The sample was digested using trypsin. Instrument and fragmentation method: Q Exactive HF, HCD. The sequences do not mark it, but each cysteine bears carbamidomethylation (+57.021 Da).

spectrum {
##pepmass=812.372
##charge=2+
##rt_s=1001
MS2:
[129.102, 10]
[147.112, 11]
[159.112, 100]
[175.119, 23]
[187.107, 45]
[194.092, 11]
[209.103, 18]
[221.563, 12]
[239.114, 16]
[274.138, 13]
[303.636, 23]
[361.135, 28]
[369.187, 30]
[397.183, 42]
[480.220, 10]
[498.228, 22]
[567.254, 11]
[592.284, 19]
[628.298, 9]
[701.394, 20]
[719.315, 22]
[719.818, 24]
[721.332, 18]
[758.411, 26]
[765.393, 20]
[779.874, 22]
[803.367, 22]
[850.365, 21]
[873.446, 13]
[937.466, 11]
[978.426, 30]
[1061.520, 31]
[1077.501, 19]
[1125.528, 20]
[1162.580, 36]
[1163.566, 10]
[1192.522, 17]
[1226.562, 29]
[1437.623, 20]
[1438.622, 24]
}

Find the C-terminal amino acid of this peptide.
Lysine, written K.

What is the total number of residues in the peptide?
Number of residues: 14.

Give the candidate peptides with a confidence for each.
SVSGTDVQEECREK
ID confidence: high

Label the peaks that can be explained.
y1-H2O: 129.102
y1: 147.112
a2: 159.112
b2: 187.107
b3: 274.138
internal SGTD: 361.135
y4: 592.284
b7-H2O: 628.298
y12++: 719.315
y12++ isotope: 719.818
y5: 721.332
precursor-H2O++: 803.367
y6: 850.365
y7: 978.426
y8: 1077.501
y9: 1192.522
y12: 1437.623
y12 isotope: 1438.622

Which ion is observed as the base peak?
The identity of the m/z 159.112 peak is a2: the first 2 residues (SV), charge 1+, minus CO.